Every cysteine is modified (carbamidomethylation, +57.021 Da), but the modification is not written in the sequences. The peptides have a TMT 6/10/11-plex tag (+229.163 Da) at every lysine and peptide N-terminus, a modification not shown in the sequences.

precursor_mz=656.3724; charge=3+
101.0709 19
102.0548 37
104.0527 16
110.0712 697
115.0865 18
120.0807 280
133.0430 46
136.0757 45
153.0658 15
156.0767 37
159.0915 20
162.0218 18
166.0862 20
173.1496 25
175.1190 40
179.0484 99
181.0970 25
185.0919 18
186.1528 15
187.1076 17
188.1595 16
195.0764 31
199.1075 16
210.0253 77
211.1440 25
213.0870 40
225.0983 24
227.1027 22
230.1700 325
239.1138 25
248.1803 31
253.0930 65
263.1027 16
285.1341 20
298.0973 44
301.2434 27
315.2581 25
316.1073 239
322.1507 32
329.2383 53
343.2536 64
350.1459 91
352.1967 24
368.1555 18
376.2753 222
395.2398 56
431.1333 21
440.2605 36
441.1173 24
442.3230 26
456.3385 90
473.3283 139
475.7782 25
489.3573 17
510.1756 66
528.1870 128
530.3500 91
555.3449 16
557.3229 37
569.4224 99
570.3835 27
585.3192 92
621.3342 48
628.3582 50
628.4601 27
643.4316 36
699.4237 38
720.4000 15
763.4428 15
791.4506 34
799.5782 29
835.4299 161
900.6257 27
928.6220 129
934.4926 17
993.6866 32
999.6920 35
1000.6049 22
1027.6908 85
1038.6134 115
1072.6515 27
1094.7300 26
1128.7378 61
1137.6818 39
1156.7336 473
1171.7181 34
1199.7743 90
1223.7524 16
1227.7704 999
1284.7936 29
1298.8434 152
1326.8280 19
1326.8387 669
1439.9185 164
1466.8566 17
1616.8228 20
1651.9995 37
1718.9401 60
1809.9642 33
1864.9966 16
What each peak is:
ion	m/z
y1 +C	179.0484
y2 +H	316.1073
y3 +D	431.1333
y4 +P	528.1870
b1 +V	329.2383
b2 +L	442.3230
b3 +K	799.5782
b4 +E	928.6220
b5 +V	1027.6908
b6 +E	1156.7336
b7 +A	1227.7704
b8 +V	1326.8387
b9 +I	1439.9185
b11 +PD	1651.9995
y2-H2O	298.0973
y4-H2O	510.1756
a1	301.2434
a4	900.6257
a5	999.6920
a6	1128.7378
a7	1199.7743
a8	1298.8434
internal PD-CO	185.0919
internal IP	211.1440
internal PD	213.0870
internal DH-CO	225.0983
internal DH	253.0930
internal PDH	350.1459
imm. E	102.0548
imm. H	110.0712
imm. C(cam)	133.0430
whole tag	230.1700
First choice: VLKEVEAVIPDHC
Confidence: 99%
Other possibilities: none
Mass error: -0.5 ppm; Intensity explained: 63%; Precursor neutral mass: 1966.095 Da; Specificity: one end was not made by the enzyme

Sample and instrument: Species sampled: Homo sapiens. The enzyme used for digestion was trypsin. The instrument was Q Exactive HF-X. Fragments with a clear isotope pattern were recalculated as singly charged ions.